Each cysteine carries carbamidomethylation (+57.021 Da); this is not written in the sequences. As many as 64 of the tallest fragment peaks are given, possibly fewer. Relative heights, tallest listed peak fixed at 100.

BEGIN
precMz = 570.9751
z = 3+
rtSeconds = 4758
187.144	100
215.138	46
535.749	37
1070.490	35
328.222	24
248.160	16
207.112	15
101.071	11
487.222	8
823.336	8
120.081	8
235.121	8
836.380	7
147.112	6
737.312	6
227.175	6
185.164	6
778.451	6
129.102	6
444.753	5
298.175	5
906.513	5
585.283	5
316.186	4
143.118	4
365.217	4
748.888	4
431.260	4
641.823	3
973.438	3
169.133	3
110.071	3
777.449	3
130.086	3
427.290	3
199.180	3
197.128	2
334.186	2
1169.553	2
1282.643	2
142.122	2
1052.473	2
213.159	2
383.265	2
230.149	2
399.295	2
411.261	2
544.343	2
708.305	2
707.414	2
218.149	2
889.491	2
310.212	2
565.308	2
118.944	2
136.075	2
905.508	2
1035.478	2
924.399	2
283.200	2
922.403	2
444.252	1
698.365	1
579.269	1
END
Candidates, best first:
1. TLTILVPHVNMEDTK: secure
Mods: none
Matched intensity: 76%
Bonds covered: 10 of 14
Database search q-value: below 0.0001
Source protein: Cytochrome P450 (AXG93_3218s1280, A0A176WJC2)
Location: 385-399
Protein's organism: Marchantia polymorpha
Neutral mass: 1709.903 Da
Order not fixed by the main ion series: T1-L2, N10-D13
Fragment ions:
y1: 147.11
y2: 248.16
y6: 737.31
y7: 836.38
y8: 973.44
y8 2+: 487.22
y9: 1070.49
y9 2+: 535.75
y10: 1169.55
y10 2+: 585.28
y11: 1282.64
y11 2+: 641.82
y12 2+: 698.37
y13 2+: 748.89
b2: 215.14
b3: 316.19
y1-H2O: 129.10
y1-NH3: 130.09
y2-H2O: 230.15
y9-H2O: 1052.47
b2-H2O: 197.13
b3-H2O: 298.18
b4-H2O: 411.26
a2: 187.14
int LV-CO: 185.16
int IL-CO: 199.18
int LV: 213.16
int IL: 227.18
int LVP: 310.21
int LTI: 328.22
int VPH: 334.19
int TILV: 427.29
int PHVNM: 579.27
immonium H: 110.07

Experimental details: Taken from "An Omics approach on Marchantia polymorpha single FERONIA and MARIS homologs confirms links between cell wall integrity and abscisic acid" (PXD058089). Sampled organism(s): Marchantia polymorpha. Experimental condition: run type: fraction series; material: thallus with rhizoids; pooled conditions: Tak-1, Tak-2, Mpfer-1, Mpmri-1; extract: strong cation exchange fractionation; fraction: SCX fraction 8. Enzyme: trypsin. Instrument: Q Exactive Plus; fragmentation: HCD.